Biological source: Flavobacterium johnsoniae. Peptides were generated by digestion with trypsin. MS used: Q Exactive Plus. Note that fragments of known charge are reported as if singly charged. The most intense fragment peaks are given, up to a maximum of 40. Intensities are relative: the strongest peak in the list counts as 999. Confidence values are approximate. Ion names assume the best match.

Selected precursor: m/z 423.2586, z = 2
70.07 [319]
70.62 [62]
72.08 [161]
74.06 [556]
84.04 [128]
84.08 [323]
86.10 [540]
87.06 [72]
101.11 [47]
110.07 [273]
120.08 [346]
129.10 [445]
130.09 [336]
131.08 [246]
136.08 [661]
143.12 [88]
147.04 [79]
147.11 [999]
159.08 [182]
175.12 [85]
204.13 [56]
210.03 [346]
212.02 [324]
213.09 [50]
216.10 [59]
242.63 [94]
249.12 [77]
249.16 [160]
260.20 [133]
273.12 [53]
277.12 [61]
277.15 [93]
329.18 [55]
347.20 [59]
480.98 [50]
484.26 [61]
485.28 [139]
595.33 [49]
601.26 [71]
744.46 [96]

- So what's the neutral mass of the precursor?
  Computed: 844.503 Da. Method: (m/z − 1.00728) × 2.

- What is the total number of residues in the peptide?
  It has 8 residues.

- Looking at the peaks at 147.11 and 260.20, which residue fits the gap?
  That is a gap of 113.09, so it matches leucine or isoleucine (L/I) (residue mass 113.08).

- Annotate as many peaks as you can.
    147.11 y1
  260.20 y2
  744.46 y7
  159.08 b2
  273.12 b3
  129.10 y1-H2O
  130.09 y1-NH3
  74.06 a1
  131.08 a2
  216.10 internal-NT
  329.18 internal-NTI
  72.08 V immonium
  84.08 K-NH3 immonium
  86.10 L/I immonium
  87.06 N immonium
  101.11 K immonium

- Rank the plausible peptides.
  TGNTIVLK [confident, 99%]

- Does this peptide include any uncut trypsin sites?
  No site was missed.

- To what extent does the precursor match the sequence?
  Since the calculated m/z is 423.2582, the error works out to +1.0 ppm.

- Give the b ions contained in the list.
  b2 and b3.